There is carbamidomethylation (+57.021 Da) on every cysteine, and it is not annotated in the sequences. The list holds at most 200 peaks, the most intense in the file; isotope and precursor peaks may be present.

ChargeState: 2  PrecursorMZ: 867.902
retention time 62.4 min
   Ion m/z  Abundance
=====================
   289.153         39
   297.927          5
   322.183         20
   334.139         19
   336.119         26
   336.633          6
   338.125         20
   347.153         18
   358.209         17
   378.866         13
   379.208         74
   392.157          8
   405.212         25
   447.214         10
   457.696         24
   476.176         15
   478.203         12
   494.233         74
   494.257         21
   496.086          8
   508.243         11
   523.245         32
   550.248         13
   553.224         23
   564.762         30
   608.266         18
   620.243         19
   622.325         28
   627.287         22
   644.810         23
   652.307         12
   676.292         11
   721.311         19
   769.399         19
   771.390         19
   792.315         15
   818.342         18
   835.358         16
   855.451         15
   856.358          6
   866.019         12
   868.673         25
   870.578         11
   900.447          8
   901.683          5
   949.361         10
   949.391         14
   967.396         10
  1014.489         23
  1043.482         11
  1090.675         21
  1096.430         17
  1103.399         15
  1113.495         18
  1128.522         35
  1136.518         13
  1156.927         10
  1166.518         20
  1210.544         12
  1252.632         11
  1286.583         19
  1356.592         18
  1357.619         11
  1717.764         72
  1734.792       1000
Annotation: y2 +FR = 322.183, y3 +G = 379.208, y4 +N(+0.98) = 494.233, y5 +K = 622.325, y6 +F = 769.399, y7 +M = 900.447, y8 +N = 1014.489, y9 +N = 1128.522, y9(2+) = 564.762, y11 +SA = 1286.583, b3 +GYD = 336.119, b7 = 721.311, b8 +N = 835.358, b12 = 1356.592, b8-NH3 = 818.342, b9-NH3 = 949.361, b10-NH3 = 1096.430, parent = 1734.792
Interpretation: GYDLSANNMFKN(+0.98)GFR
Confidence: 99%
Lower-ranked matches: none
PTMs: deamidation on N12; Elemental formula: C76H111N21O24S; Calculated monoisotopic mass: 1733.7832 Da; Explained intensity: 65%; Backbone bonds with an ion: 10 of 14; From protein: Iron complex outermembrane recepter protein (SAMN05444388_10520, A0A1M5NI94); Organism: Flavobacterium johnsoniae; Residues whose order the peaks leave open: G1-D3, S5-A6, F14-R15

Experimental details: In terms of species, the sample is from Flavobacterium johnsoniae. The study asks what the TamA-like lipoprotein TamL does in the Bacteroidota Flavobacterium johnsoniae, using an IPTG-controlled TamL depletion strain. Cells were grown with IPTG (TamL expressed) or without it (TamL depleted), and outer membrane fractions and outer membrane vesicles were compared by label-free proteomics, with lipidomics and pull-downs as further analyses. The protease used was trypsin. These spectra were measured on timsTOF Pro.